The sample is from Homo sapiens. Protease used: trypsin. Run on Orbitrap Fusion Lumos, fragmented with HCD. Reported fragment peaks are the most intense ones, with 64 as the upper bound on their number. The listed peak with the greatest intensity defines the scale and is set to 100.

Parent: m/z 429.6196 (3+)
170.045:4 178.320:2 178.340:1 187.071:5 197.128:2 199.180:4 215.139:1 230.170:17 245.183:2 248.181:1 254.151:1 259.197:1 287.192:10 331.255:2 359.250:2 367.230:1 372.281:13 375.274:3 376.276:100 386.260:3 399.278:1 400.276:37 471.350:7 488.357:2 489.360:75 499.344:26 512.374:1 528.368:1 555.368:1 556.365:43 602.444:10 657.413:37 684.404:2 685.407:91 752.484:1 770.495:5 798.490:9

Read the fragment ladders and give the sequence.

The precursor m/z of 429.6196 at charge 3+ translates to a neutral mass of 1285.837 Da.

y fragments, read from the C-terminus, starting with one water and one proton (19.018):
y1 376.276: +357.258 = K(+229.16)
y2 489.360: +113.084 = L/I
y3 602.444: +113.084 = L/I
Beyond the last y ion, up to the whole peptide (MH+): 684.40 = an unresolved gap

From a start of one proton (1.007), the b ions read from the N-terminal end:
b1 287.192: +286.185 = G with the terminal +229.16
b2 400.276: +113.084 = L/I
b3 499.344: +99.068 = V
b4 556.365: +57.021 = G
b5 685.407: +129.042 = E
b6 798.490: +113.083 = L/I
From: last b ion; to: whole peptide (MH+ - H2O); difference: 470.34 = perhaps K(+229.16) + L/I (order unknown)

The sequence assigned to this spectrum is (tmt)-GLVGEIIK(tmt), and its computed mass is 1285.838 Da. The ladders do not distinguish L from I.

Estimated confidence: 99%
Fragment ions: 187.071 int. GE, 230.170 whole tag, 245.183 y2++, 259.197 a1+, 287.192 b1+, 359.250 y1-NH3+, 372.281 a2+, 376.276 y1+, 400.276 b2+, 471.350 a3+, 489.360 y2+, 499.344 b3+, 528.368 a4+, 556.365 b4+, 602.444 y3+, 657.413 a5+, 685.407 b5+, 770.495 y5-H2O+, 798.490 b6+